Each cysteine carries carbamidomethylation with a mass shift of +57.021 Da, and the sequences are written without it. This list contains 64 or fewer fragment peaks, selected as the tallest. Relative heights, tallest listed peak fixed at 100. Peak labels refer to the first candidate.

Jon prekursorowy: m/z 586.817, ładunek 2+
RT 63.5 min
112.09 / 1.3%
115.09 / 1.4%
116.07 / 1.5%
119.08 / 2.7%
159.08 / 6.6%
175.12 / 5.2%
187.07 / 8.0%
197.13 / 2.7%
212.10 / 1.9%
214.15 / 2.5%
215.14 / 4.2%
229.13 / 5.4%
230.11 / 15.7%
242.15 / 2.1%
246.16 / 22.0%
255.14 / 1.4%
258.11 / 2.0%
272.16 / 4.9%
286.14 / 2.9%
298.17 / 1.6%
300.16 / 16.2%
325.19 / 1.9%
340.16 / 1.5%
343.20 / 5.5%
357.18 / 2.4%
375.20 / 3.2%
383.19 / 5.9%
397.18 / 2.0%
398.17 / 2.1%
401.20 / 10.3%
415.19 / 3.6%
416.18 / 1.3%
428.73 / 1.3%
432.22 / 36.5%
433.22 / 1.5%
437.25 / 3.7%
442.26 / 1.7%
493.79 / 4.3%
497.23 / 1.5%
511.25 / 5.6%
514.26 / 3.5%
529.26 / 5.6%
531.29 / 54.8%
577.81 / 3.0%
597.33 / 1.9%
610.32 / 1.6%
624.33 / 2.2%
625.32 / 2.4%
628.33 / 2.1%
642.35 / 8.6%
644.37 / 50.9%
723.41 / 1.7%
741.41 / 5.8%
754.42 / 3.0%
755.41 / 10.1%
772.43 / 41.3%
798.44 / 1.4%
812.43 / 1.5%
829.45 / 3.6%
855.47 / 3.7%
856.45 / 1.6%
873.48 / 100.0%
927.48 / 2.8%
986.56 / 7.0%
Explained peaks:
y1 +R: 175.12
y2 +A: 246.16
y3 +E: 375.20
y4 +G: 432.22
y5 +V: 531.29
y6 +I: 644.37
y7 +Q: 772.43
y8 +T: 873.48
y8++: 437.25
y9 +I: 986.56
y9++: 493.79
b2 +DA: 187.07
b3 +I: 300.16
b4 +T: 401.20
b5 +Q: 529.26
b6 +I: 642.35
b7 +V: 741.41
b8 +G: 798.44
b9 +E: 927.48
y2-NH3: 229.13
y4-NH3: 415.19
y5-NH3: 514.26
y7-H2O: 754.42
y7-NH3: 755.41
y8-H2O: 855.47
y8-NH3: 856.45
y8-NH3++: 428.73
b4-H2O: 383.19
b5-H2O: 511.25
b6-H2O: 624.33
b6-NH3: 625.32
b7-H2O: 723.41
a2: 159.08
a3: 272.16
prec-H2O++: 577.81
TQ-H2O internal: 212.10
IT internal: 215.14
TQ internal: 230.11
QI internal: 242.15
ITQ-H2O internal: 325.19
ITQ internal: 343.20
VGEA internal: 357.18
Best candidate: DAITQIVGEAR
Confidence: 99%
PTMs: none; Intensity explained: 92%; Cleavages seen: 9 of 10; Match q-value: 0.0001; Neutral mass: 1171.619 Da

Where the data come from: The sample: organism: Hordeum vulgare; strain: Golden Promise; material: embryo; extract: phosphopeptide enrichment (HAMMOC, titania). Protein cleavage by trypsin. Which instrument? TripleTOF 5600.